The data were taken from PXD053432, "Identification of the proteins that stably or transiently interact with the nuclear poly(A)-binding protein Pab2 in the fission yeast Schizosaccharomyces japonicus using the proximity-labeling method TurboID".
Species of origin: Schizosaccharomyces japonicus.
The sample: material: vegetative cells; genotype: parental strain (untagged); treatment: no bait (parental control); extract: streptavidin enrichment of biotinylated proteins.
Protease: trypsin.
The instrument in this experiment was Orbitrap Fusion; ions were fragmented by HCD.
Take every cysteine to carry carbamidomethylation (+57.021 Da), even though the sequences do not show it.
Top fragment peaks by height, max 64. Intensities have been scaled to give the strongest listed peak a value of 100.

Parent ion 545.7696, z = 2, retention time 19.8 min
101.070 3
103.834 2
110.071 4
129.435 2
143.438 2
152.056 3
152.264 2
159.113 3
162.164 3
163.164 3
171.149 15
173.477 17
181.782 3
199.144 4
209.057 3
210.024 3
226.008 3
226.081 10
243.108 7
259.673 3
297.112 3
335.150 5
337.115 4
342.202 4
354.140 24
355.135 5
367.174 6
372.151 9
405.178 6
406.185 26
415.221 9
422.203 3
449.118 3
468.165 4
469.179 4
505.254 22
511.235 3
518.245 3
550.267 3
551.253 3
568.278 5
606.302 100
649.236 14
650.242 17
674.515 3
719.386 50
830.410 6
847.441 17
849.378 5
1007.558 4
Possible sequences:
1. ENQITVACR (near certain)
Modifications: only the fixed ones
Molecular formula: C43H75N15O16S
Calculated monoisotopic mass: 1089.5237 Da
Bonds covered: 6 of 8
Observed mass: 1089.525 Da
Residues whose order the peaks leave open: E1-N2, C8-R9
Fragment annotation:
101.07: imm Q
226.08: b_2-H2O
243.11: int NQ
335.15: y_2
354.14: b_3-H2O
372.15: b_3
406.19: y_3
415.22: y_7-H2O++
505.25: y_4
606.30: y_5
719.39: y_6
847.44: y_7